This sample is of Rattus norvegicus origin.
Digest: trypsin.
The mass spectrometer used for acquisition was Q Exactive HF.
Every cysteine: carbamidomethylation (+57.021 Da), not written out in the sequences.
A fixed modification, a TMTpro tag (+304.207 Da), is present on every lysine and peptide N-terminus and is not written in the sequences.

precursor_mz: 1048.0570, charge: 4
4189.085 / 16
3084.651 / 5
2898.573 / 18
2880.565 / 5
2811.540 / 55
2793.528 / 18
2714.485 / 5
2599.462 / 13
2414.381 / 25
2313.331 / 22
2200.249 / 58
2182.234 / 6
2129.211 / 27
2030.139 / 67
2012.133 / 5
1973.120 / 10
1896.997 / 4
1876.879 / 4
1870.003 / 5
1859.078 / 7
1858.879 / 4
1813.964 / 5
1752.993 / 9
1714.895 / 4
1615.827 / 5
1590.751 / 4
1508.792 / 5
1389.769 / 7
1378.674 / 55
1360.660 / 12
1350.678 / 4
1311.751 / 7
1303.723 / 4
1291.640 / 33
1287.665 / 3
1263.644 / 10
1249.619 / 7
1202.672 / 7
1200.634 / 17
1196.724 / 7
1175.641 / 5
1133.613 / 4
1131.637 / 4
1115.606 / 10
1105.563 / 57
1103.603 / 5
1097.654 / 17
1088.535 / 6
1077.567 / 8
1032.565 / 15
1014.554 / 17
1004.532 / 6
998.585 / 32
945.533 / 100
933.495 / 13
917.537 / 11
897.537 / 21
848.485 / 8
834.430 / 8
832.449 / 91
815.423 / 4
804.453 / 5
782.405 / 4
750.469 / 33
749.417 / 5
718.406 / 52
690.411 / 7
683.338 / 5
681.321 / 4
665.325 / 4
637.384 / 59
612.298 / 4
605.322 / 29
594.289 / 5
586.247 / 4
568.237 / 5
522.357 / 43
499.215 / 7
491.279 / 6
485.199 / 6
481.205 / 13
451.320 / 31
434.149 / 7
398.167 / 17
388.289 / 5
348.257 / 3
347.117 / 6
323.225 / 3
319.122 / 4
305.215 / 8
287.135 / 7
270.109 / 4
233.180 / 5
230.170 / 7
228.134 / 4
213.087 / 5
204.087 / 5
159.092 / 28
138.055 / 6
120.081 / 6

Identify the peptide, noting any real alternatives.
GENINICWSPDGQTIAVGNKDDVVTFIDAK
Assignment confidence: 99%
Other contenders: none

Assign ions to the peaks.
| m/z | ion |
|---|---|
| 120.081 | immonium F |
| 159.092 | immonium W |
| 213.087 | int. PD |
| 228.134 | int. NI |
| 270.109 | int. PDG |
| 287.135 | int. GQT |
| 305.215 | whole tag |
| 319.122 | int. CW-CO |
| 347.117 | int. CW |
| 398.167 | int. PDGQ |
| 434.149 | int. CWS |
| 451.320 | y1 |
| 491.279 | b2 |
| 499.215 | int. PDGQT |
| 522.357 | y2 |
| 605.322 | b3 |
| 612.298 | int. PDGQTI |
| 637.384 | y3 |
| 690.411 | a4 |
| 718.406 | b4 |
| 750.469 | y4 |
| 804.453 | a5 |
| 815.423 | b5-NH3 |
| 832.449 | b5 |
| 897.537 | y5 |
| 917.537 | a6 |
| 945.533 | b6 |
| 998.585 | y6 |
| 1077.567 | a7 |
| 1088.535 | b7-NH3 |
| 1097.654 | y7 |
| 1105.563 | b7 |
| 1196.724 | y8 |
| 1263.644 | a8 |
| 1291.640 | b8 |
| 1311.751 | y9 |
| 1350.678 | a9 |
| 1360.660 | b9-H2O |
| 1378.674 | b9 |
| 1590.751 | b11 |
| 1858.879 | b14-H2O |
| 1859.078 | y11 |
| 1876.879 | b14 |
| 1973.120 | y12 |
| 2012.133 | y13-H2O |
| 2030.139 | y13 |
| 2129.211 | y14 |
| 2182.234 | y15-H2O |
| 2200.249 | y15 |
| 2313.331 | y16 |
| 2414.381 | y17 |
| 2599.462 | y19 |
| 2714.485 | y20 |
| 2793.528 | y21-H2O |
| 2811.540 | y21 |
| 2880.565 | y22-H2O |
| 2898.573 | y22 |
| 3084.651 | y23 |

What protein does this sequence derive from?
THO complex subunit 3 (Thoc3, A0ABZ3NNN9), residues 188 to 217.

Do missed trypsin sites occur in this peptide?
1 skipped, after K20.

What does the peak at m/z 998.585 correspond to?
The ion y6 gives the peak at m/z 998.585; it corresponds to the last 6 residues (TFIDAK), charge 1+.

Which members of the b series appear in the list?
b2, b3, b4, b5, b6, b7, b8, b9, b11 and b14.